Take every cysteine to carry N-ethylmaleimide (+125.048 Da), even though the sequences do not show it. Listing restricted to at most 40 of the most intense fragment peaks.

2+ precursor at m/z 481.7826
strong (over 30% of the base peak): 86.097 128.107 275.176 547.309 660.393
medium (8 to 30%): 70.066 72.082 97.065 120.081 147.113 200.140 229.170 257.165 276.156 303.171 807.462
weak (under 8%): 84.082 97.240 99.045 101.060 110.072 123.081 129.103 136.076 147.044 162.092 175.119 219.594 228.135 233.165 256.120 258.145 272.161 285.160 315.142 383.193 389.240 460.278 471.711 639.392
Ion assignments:
- y1, 147.113
- y2, 276.156
- y3, 389.240
- y4, 460.278
- y5, 547.309
- y6, 660.393
- y7, 807.462
- b2, 303.171
- y1-H2O, 129.103
- y2-H2O, 258.145
- b2-H2O, 285.160
- a1, 128.107
- a2, 275.176
- internal LSA, 272.161
- imm(K-NH3), 84.082
- imm(L/I), 86.097
- imm(F), 120.081
Ranking:
1. [Acetyl]-LFLSAIEK, favoured, 80%

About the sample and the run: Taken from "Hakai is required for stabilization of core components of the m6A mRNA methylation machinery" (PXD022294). Material from Drosophila melanogaster was analysed. Sample conditions: strain: S2R+; material: cells; silac mix: Hakai knockdown (heavy) vs lacZ control knockdown (light), forward. Digestion was done with trypsin. Tandem mass spectra were obtained on Q Exactive Plus by means of HCD fragmentation.